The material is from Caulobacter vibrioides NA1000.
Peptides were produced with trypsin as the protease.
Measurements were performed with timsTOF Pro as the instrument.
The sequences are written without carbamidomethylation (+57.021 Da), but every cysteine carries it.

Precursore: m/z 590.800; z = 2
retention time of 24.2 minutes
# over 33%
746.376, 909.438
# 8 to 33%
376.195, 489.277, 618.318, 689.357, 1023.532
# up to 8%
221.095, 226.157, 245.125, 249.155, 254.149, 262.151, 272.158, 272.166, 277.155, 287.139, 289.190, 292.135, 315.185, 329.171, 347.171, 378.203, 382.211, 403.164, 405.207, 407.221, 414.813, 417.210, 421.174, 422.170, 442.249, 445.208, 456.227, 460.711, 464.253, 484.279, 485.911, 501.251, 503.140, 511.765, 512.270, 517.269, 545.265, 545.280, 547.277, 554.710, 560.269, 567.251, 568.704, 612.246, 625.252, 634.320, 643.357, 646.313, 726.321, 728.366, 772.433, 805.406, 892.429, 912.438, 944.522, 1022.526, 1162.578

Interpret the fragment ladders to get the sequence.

Precursor record: m/z 590.800 | charge 2+ | neutral mass 1179.585 Da.

y series, reading in from the C-terminus, initial value water plus a proton (19.018):
y2 262.151: +243.133 = a gap that could be D + K, or R + S
y? 376.195: +114.044 = a mass that would fit N, or G + G
y? 489.277: +113.082 = L/I
y? 618.318: +129.041 = E
y? 689.357: +71.039 = A
y? 746.376: +57.019 = G
y? 909.438: +163.062 = Y
y? 1022.526: +113.088 = L/I
MH+ - last y ion: 158.07 = a gap that could be A + S, or G + T

b-ion series, N-terminus onward, starting at 1.007 (a proton):
b? 272.158: +271.151 = unidentified residues
b? 805.406: +533.248 = unidentified residues

Together the steps give [158.07 Da]LYGAEL[114.044 Da][243.133 Da], with each open stretch written as its mass. L = Leu or Ile.

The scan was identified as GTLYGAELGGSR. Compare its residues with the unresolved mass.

- GT: calculated 158.069, observed 158.07
- GG: calculated 114.043, observed 114.044
- SR: calculated 243.133, observed 243.133
The peptide's calculated mass is 1179.588 Da.

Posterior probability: 99%
Peak annotations: {"y(2)-NH3": 245.125, "b(3)-H2O": 254.149, "y(2)": 262.151, "b(3)": 272.158, "internal LY": 277.155, "y(4)": 376.195, "internal TLY": 378.203, "b(4)-H2O": 417.210, "internal YGAE": 421.174, "y(5)": 489.277, "y(10) 2+": 511.765, "y(10) 2+ isotope": 512.270, "b(6)-H2O": 545.265, "y(6)": 618.318, "y(7)": 689.357, "y(8)-H2O": 728.366, "y(8)": 746.376, "b(8)": 805.406, "y(9)": 909.438, "y(10)": 1022.526}